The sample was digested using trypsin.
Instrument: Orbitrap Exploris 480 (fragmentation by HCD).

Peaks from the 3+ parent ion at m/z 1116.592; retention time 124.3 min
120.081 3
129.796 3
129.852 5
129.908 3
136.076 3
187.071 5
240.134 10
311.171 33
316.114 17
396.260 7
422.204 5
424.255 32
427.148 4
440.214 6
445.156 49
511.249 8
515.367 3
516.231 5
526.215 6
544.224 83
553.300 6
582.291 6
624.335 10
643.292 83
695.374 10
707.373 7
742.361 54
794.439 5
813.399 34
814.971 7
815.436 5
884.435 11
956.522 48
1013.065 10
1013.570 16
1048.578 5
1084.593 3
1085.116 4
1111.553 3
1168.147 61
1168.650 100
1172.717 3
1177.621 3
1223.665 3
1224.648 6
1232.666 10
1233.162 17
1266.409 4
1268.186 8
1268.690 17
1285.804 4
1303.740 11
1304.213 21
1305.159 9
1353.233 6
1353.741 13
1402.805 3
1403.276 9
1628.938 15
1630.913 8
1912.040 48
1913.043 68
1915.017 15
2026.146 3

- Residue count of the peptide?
  32 residues.

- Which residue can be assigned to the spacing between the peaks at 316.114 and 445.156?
  With a residue mass of 129.043, glutamate (E) matches the gap of 129.042.

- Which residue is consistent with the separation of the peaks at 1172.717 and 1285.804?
  A difference of 113.087 is observed; it matches leucine or isoleucine (L/I), residue mass 113.084.

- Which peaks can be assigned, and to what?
  515.367 (y4) | 1172.717 (y10) | 1285.804 (y11 +I) | 814.971 (y14^2+ +PMD) | 1912.040 (y17 +PGE) | 956.522 (y17^2+) | 1013.065 (y18^2+ +I) | 1048.578 (y19^2+ +A) | 1168.147 (y22^2+ +PAA) | 1232.666 (y23^2+ +E) | 1268.186 (y24^2+ +A) | 1353.233 (y26^2+ +VA) | 187.071 (b2 +(+42.01)-SG) | 316.114 (b3 +E) | 445.156 (b4 +E) | 544.224 (b5 +V) | 643.292 (b6 +V) | 742.361 (b7 +V) | 813.399 (b8 +A) | 884.435 (b9 +A) | 1223.665 (y23-H2O^2+) | 427.148 (b4-H2O) | 526.215 (b5-H2O) | 516.231 (a5) | 240.134 (int. PAA) | 311.171 (int. PAAA) | 424.255 (int. PAAAI) | 1013.570 (y18^2+ 13C) | 1168.650 (y22^2+ 13C) | 1233.162 (y23^2+ 13C) | 1268.690 (y24^2+ 13C) | 1353.741 (y26^2+ 13C) | 1913.043 (y17 13C)

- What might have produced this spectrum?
  (+42.01)-SGEEVVVAAEPAAAIPGEPMDIMTALQLVLRK
Probability: 99%

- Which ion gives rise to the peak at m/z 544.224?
  Assignment for m/z 544.224: b5, i.e. the first 5 residues (SGEEV), charge 1+.

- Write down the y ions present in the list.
  y4, y10, y11, y14, y17, y18, y19, y22, y23, y24 and y26.

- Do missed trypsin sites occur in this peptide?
  Count: 1. Location: after R31.

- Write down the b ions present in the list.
  b2, b3, b4, b5, b6, b7, b8 and b9.